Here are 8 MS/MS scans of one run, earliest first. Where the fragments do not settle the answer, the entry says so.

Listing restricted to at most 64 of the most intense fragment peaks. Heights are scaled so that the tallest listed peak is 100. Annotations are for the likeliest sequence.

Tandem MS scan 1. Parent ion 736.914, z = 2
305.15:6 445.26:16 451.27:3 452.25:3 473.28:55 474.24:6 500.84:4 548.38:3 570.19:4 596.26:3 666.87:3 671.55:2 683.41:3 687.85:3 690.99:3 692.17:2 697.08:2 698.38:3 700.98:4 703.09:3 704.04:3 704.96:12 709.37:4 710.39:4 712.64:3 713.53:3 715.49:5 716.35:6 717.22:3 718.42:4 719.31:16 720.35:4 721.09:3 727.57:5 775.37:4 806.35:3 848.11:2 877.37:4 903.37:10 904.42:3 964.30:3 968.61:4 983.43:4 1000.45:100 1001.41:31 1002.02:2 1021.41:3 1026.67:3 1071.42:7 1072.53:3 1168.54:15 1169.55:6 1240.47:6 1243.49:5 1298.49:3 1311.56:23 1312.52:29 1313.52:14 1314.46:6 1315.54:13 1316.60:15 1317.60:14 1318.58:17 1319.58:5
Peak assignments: 596.26 [y6]; 709.37 [y7]; 806.35 [y8]; 903.37 [y9]; 1000.45 [y10]; 500.84 [y10++]; 1071.42 [y11]; 473.28 [b2]; 570.19 [b3]; 877.37 [b6]; 1021.41 [b8]; 1298.49 [b11]; 983.43 [y10-NH3]; 445.26 [a2]; 474.24 [b2 isotope]; 904.42 [y9 isotope]; 1001.41 [y10 isotope]; 1072.53 [y11 isotope]
Matches: {"(+304.21)-PAPPPISGGGYR": "99%"}
Molecular formula: C61[13C]7H106N16[15N]2O18
Monoisotopic mass: 1471.8108 Da
Residues whose order the peaks leave open: S7-G8, G9-Y11

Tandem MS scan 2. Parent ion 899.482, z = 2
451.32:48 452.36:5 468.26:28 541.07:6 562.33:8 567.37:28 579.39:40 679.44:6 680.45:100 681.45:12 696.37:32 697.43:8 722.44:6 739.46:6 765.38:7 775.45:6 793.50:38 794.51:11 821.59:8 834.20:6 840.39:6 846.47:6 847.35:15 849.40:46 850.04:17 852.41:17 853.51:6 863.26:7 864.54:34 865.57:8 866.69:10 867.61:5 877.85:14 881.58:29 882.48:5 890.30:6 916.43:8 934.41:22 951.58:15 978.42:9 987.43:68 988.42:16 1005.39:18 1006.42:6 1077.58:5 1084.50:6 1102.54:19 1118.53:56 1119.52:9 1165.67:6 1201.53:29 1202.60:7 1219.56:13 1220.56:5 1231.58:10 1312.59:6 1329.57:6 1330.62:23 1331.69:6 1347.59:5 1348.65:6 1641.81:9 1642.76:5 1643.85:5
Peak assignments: 451.32 [y1]; 579.39 [y2]; 680.45 [y3]; 793.50 [y4]; 864.54 [y5]; 951.58 [y6]; 1102.54 [y7]; 1231.58 [y8]; 1330.62 [y9]; 468.26 [b1]; 567.37 [b2]; 696.37 [b3]; 847.35 [b4]; 934.41 [b5]; 1005.39 [b6]; 1118.53 [b7]; 1219.56 [b8]; 1347.59 [b9]; 562.33 [y2-NH3]; 775.45 [y4-H2O]; 846.47 [y5-H2O]; 1084.50 [y7-H2O]; 1312.59 [y9-H2O]; 916.43 [b5-H2O]; 987.43 [b6-H2O]; 1201.53 [b8-H2O]; 1329.57 [b9-H2O]; 452.36 [y1 isotope]; 681.45 [y3 isotope]; 697.43 [b3 isotope]; 794.51 [y4 isotope]; 865.57 [y5 isotope]; 988.42 [b6-H2O isotope]; 1006.42 [b6 isotope]; 1119.52 [b7 isotope]; 1202.60 [b8-H2O isotope]; 1220.56 [b8 isotope]; 1331.69 [y9 isotope]
Matches: {"(+304.21)-YVEC(+47.98)SALTQK(+304.21)": "90%"}
Molecular formula: C65[13C]14H130N14[15N]4O26S
Monoisotopic mass: 1796.9475 Da
Residues whose order the peaks leave open: none

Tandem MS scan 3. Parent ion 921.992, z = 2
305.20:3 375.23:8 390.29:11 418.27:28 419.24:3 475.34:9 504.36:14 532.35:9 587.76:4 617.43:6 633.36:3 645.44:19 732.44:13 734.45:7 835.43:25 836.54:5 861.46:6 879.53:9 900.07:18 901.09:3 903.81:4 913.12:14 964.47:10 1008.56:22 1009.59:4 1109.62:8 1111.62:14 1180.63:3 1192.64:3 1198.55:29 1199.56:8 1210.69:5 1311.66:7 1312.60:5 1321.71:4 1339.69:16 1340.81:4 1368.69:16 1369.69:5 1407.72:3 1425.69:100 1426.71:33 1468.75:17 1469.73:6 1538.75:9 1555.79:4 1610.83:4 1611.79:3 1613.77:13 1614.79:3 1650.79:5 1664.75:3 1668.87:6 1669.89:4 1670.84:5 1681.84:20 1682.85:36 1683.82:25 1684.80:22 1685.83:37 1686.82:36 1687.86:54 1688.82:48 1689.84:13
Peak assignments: 375.23 [y3]; 633.36 [y5]; 734.45 [y6]; 835.43 [y7]; 964.47 [y8]; 1111.62 [y9]; 1198.55 [y10]; 1311.66 [y11]; 1368.69 [y12]; 1425.69 [y13]; 418.27 [b1]; 475.34 [b2]; 532.35 [b3]; 645.44 [b4]; 732.44 [b5]; 879.53 [b6]; 1008.56 [b7]; 1109.62 [b8]; 1210.69 [b9]; 1339.69 [b10]; 1468.75 [b11]; 1555.79 [b12]; 1668.87 [b13]; 1180.63 [y10-H2O]; 1407.72 [y13-H2O]; 861.46 [b6-H2O]; 1192.64 [b9-H2O]; 1321.71 [b10-H2O]; 1538.75 [b12-NH3]; 1650.79 [b13-H2O]; 390.29 [a1]; 617.43 [a4]; 504.36 [a3 or y4]; 913.12 [parent-H2O++]; 419.24 [b1 isotope]; 836.54 [y7 isotope]; 1009.59 [b7 isotope]; 1199.56 [y10 isotope]; 1312.60 [y11 isotope]; 1340.81 [b10 isotope]; 1369.69 [y12 isotope]; 1426.71 [y13 isotope]; 1469.73 [b11 isotope]; 1669.89 [b13 isotope]
Matches: {"(+304.21)-IGGLSFETTEESLR": "99%"}
Molecular formula: C74[13C]7H132N18[15N]2O28
Monoisotopic mass: 1841.9695 Da
Residues whose order the peaks leave open: none

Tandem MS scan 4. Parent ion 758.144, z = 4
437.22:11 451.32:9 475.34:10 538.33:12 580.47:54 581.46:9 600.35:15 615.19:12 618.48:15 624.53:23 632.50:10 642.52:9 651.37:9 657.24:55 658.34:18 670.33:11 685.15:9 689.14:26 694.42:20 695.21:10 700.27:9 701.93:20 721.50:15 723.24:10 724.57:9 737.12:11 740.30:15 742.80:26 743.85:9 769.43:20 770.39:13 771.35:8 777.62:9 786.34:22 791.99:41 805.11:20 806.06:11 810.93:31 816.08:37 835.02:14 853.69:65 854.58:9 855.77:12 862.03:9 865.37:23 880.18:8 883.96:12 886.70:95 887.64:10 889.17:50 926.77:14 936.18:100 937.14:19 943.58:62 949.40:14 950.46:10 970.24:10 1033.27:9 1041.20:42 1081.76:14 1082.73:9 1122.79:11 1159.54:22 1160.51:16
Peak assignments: 437.22 [y4]; 600.35 [y5]; 657.24 [y6]; 786.34 [y7]; 949.40 [y8]; 1159.54 [y10]; 580.47 [y10++]; 883.96 [y16++]; 970.24 [y18++]; 886.70 [b15++]; 936.18 [b16++]; 1041.20 [b18++]; 1122.79 [b19++]; 658.34 [y6 isotope]; 950.46 [y8 isotope]; 1160.51 [y10 isotope]
Matches: {"(+304.21)-TTGIVLDSGDGVTHNVPIYEGYALPH": "90%"}
Molecular formula: C130[13C]7H210N32[15N]2O43
Monoisotopic mass: 3028.5467 Da
Residues whose order the peaks leave open: T1-S8, G9-D10, G11-N15, P17-I18, A23-H26

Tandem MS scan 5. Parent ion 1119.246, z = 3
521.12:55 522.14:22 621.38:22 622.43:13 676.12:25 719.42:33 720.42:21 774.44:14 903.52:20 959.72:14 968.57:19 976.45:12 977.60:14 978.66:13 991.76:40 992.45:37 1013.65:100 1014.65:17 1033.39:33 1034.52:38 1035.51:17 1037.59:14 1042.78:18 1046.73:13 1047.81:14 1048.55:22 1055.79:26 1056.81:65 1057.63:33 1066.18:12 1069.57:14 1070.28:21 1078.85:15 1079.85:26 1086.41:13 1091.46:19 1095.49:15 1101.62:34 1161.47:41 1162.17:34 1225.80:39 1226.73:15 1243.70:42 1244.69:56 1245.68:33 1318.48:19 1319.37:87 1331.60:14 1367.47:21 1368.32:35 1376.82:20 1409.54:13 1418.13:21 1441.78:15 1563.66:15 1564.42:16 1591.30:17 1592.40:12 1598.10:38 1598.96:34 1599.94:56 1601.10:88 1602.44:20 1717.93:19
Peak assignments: 621.38 [y5]; 1243.70 [y11]; 903.52 [y13++]; 774.44 [y17+++]; 1318.48 [y21++]; 719.42 [b4]; 976.45 [b7]; 991.76 [b13++]; 1055.79 [b14++]; 1095.49 [b15-H2O++]; 1033.39 [y9 or b8]; 1161.47 [y17++ or b16++]
Matches: {"(+304.21)-GLEDGEAGEEEEK(+304.21)EPLPSLDVFLSR with an M+2 precursor": "80%"}

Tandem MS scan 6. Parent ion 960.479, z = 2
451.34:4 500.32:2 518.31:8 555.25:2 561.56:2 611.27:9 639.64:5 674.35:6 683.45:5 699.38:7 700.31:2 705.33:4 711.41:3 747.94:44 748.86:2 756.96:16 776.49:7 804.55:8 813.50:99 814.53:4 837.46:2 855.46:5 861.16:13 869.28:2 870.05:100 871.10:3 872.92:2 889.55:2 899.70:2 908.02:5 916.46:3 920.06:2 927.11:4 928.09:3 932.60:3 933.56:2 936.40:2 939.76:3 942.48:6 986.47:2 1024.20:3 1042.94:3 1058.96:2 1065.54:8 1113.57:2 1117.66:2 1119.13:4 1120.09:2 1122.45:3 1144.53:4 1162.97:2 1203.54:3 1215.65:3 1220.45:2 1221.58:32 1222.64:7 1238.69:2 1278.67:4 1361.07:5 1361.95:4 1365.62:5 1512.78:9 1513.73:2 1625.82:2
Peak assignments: 555.25 [y4]; 699.38 [y6]; 855.46 [y8]; 1144.53 [y10]; 1215.65 [y11]; 705.33 [b4]; 776.49 [b5]; 936.40 [b6]; 1065.54 [b7]; 1122.45 [b8]; 1221.58 [b9]; 1278.67 [b10]; 1365.62 [b11]; 1512.78 [b12]; 1625.82 [b13]; 837.46 [y8-H2O]; 1203.54 [b9-H2O]; 700.31 [y6 isotope]; 1222.64 [b9 isotope]; 1513.73 [b12 isotope]
Matches: {"(+304.21)-SGQQAC(+57.02)EGVGSFLLY": "90%"}
Molecular formula: C78[13C]7H131N19[15N]2O27S
Monoisotopic mass: 1918.9420 Da
Residues whose order the peaks leave open: S1-Q4, L14-Y15

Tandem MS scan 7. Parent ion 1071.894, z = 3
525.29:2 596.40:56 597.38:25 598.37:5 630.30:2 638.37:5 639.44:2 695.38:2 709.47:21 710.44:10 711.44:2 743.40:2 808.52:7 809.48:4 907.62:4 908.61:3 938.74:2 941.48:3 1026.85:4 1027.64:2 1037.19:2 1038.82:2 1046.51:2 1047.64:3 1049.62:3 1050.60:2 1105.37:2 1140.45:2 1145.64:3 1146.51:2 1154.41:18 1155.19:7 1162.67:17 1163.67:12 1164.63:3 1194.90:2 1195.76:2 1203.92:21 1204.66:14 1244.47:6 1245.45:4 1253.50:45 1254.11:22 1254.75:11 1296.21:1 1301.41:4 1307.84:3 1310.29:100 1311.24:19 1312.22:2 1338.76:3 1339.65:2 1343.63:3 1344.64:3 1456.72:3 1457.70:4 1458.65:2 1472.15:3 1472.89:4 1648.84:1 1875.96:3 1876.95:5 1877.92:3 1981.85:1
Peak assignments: 596.40 [y6]; 709.47 [y7]; 808.52 [y8]; 907.62 [y9]; 1338.76 [y13]; 525.29 [b2]; 638.37 [b3]; 1049.62 [b7]; 1162.67 [b8]; 1875.96 [b13]; 938.74 [b13++]; 1154.41 [b17++]; 1203.92 [b18++]; 1253.50 [b19++]; 597.38 [y6 isotope]; 639.44 [b3 isotope]; 710.44 [y7 isotope]; 809.48 [y8 isotope]; 908.61 [y9 isotope]; 1050.60 [b7 isotope]; 1163.67 [b8 isotope]; 1339.65 [y13 isotope]
Matches: {"(+304.21)-GYLGPEQLPDC(+57.02)LK(+100.02)GC(+57.02)DVVVIPAGVPR": "35%"}

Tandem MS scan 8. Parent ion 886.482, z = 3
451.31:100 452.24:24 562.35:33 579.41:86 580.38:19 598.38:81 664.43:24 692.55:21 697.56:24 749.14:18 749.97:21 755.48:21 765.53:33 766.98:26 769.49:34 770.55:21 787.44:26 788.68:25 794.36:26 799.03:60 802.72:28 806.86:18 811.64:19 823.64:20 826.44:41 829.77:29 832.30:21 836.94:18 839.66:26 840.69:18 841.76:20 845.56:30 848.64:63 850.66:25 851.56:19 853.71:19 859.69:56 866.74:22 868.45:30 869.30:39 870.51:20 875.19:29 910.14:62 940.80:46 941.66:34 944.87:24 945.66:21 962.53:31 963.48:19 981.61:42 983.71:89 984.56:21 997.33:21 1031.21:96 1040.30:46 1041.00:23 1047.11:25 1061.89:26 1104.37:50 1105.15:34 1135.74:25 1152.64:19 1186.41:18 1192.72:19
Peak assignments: 451.31 [y1]; 579.41 [y2]; 692.55 [y3]; 839.66 [y4]; 769.49 [b8]; 845.56 [b16++]; 910.14 [b17++]; 983.71 [b18++]; 1040.30 [b19++]; 1104.37 [b20++]; 1031.21 [b19-H2O++]; 452.24 [y1 isotope]; 580.38 [y2 isotope]; 770.55 [b8 isotope]; 840.69 [y4 isotope]
Matches: {"AVVGEEALTSDDLLYLEFLQK(+304.21)": "90%"}
Molecular formula: C115[13C]7H194N24[15N]2O39
Monoisotopic mass: 2656.4172 Da
Residues whose order the peaks leave open: A1-L8, T9-L16

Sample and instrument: Species of origin: Homo sapiens. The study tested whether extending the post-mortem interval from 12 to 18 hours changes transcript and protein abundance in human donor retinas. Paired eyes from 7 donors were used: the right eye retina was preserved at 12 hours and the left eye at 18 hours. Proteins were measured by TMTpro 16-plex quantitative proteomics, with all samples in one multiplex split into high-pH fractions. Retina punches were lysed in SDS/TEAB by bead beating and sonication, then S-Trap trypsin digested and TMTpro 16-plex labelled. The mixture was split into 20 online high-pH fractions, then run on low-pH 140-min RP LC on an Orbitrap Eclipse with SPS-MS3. Sample details: material: retina (macular punch inferior to fovea); mixed in multiplex: post-mortem interval 12 h and 18 h, 7 donors; fraction: high pH fraction 23% acetonitrile. The proteins had been digested by trypsin. The peptide ions were fragmented by CID; the mass spectrometer was Orbitrap Eclipse. MS2 resolution: low (0.5 m/z tolerance).